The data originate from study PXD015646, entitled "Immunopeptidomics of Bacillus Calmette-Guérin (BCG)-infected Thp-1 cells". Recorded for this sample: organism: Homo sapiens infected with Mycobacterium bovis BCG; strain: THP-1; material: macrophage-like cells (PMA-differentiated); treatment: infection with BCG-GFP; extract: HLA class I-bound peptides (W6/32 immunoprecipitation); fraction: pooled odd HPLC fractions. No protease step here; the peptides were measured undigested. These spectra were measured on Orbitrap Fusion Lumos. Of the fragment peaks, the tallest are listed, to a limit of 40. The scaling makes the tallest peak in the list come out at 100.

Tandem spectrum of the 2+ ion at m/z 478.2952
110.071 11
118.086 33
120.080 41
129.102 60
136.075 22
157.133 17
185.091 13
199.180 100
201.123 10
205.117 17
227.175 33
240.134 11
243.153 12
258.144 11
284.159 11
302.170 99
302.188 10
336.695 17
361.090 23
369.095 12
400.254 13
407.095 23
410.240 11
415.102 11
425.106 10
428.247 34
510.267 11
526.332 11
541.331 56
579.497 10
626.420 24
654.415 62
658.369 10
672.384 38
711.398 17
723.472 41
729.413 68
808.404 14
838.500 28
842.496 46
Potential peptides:
- LLEKGLPSV, 99%
Mods: none | Monoisotopic mass: 954.5750 Da | Error: +0.9 ppm | Bonds covered: 6 of 8 | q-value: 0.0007 | From protein: Protein furry homolog (FRY, Q5TBA9) | Position in protein: 2230-2238 | Measured neutral mass: 954.576 Da
Ion assignments: {"y1": 118.086, "y2": 205.117, "y3": 302.170, "y7": 729.413, "y8": 842.496, "b2": 227.175, "b5": 541.331, "b6": 654.415, "b8": 838.500, "y3-H2O": 284.159, "y7-H2O": 711.398, "a2": 199.180, "a6": 626.420, "int(PS)": 185.091, "int(EK-H2O)": 240.134, "int(EK)": 258.144, "int(LEKG)": 428.247}